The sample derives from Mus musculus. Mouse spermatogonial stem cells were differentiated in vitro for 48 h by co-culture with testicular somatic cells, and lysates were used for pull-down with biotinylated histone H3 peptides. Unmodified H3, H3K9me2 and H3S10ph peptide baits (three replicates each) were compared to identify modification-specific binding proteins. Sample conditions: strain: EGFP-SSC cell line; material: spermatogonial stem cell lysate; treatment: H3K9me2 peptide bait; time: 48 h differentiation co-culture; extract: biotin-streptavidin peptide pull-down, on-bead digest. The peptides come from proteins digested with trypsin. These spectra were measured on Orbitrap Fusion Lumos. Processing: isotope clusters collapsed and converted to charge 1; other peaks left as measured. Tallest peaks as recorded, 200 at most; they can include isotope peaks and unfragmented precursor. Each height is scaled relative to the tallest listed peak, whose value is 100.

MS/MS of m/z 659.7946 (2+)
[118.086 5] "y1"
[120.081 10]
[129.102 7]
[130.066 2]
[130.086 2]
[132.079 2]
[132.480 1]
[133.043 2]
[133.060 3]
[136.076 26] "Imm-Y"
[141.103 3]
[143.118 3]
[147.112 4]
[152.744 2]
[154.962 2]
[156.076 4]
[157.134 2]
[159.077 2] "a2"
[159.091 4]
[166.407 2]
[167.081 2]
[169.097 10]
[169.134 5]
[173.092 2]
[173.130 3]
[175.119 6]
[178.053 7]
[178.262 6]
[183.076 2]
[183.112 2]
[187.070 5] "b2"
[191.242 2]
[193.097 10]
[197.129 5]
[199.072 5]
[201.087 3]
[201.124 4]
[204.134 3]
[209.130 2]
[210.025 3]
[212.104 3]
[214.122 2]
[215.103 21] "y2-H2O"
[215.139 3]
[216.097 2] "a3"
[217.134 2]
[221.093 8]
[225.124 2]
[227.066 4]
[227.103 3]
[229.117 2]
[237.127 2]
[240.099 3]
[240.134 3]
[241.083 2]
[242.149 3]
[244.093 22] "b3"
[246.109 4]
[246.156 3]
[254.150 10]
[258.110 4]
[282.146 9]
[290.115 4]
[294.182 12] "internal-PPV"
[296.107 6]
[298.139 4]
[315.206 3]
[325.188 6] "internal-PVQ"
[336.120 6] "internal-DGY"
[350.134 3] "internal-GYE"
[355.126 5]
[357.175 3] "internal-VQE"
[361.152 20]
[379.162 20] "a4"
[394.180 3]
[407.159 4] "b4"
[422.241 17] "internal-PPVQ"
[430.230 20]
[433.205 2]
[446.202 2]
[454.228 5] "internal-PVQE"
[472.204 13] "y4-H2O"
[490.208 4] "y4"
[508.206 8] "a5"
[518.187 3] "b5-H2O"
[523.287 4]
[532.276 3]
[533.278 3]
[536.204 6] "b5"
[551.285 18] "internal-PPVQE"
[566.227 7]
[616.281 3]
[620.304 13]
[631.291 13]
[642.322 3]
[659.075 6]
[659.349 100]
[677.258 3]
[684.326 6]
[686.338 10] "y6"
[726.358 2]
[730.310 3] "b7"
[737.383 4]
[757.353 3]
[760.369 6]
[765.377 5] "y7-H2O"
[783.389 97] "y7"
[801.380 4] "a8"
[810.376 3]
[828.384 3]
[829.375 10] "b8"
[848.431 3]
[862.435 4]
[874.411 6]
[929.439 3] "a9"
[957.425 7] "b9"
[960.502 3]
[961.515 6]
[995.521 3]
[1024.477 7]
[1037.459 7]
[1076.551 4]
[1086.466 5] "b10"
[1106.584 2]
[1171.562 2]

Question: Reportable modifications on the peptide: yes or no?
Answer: Yes. To report: formylation on S11.

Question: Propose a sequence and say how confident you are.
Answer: ADGYEPPVQES[Formyl]V, good, 90%

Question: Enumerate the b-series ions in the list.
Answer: b2, b3, b4, b5, b7, b8, b9 and b10.

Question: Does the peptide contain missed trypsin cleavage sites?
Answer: None.

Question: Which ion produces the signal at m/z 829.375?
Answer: You are looking at b8 at m/z 829.375, which corresponds to the first 8 residues (ADGYEPPV), charge 1+.